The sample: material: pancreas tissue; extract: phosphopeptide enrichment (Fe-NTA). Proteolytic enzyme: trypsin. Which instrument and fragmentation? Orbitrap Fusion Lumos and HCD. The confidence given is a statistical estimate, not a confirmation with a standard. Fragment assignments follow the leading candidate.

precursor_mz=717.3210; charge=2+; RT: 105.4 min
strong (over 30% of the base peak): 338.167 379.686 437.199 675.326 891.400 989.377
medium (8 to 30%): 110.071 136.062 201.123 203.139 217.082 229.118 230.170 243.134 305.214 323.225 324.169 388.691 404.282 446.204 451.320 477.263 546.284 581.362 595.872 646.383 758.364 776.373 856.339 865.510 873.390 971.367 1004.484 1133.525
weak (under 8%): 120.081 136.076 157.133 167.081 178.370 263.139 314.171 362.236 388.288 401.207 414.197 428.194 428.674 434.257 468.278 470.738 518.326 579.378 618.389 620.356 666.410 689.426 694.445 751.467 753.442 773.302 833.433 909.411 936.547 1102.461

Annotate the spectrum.
203.139 [y2+ +AL], 362.236 [b1+ +(+304.21)-G], 477.263 [b2+ +D], 773.302 [b4+ +S(+79.97)E], 989.377 [b6+ +TD], 1102.461 [b7+ +L], 314.171 [y3-H2O+], 546.284 [b3-H3PO4+], 675.326 [b4-H3PO4+], 776.373 [b5-H3PO4+], 856.339 [b5-H2O+], 891.400 [b6-H3PO4+], 971.367 [b6-H2O+], 1004.484 [b7-H3PO4+], 1133.525 [b8-H3PO4+], 305.214 [whole tag]

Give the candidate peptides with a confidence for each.
(+304.21)-GDS(+79.97)ETDLEAL
How sure: almost certain
Not ruled out: n/a

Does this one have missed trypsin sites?
Missed sites: 0.

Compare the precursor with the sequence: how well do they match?
Theory gives m/z 717.3220; the error is then -1.4 ppm.